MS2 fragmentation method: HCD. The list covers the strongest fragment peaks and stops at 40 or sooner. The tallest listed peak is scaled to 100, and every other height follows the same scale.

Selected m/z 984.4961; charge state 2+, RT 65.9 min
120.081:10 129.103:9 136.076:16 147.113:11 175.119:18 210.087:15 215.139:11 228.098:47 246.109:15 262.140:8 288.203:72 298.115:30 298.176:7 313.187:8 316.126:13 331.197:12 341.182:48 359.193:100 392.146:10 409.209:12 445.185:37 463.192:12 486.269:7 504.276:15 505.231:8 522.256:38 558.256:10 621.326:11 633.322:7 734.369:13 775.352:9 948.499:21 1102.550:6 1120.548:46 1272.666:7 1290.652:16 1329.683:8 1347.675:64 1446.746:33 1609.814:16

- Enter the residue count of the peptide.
  18 residues in total.

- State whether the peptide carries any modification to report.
  Yes, it is modified: carbamylation on the N-terminus.

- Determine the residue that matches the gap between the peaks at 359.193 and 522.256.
  Peak-to-peak difference 163.063; matches tyrosine (Y), residue mass 163.063.

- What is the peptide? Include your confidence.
  (+43.01)-TTLYVGGLGDTITETDLR, 99%

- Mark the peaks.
  359.19: b3
288.20: y2
1347.68: y13
341.18: b3-H2O
228.10: b2-H2O
1120.55: y10
522.26: b4
1446.75: y14
948.50: y8
175.12: y1
1290.65: y12
1609.81: y15
136.08: imm. Y
504.28: y4
246.11: b2
734.37: y6
331.20: a3
215.14: int TL
621.33: b5
633.32: y5
486.27: y4-H2O

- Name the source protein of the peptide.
  Pre-mRNA-splicing factor RBM22 (RBM22, Q9NW64), residues 232 to 249.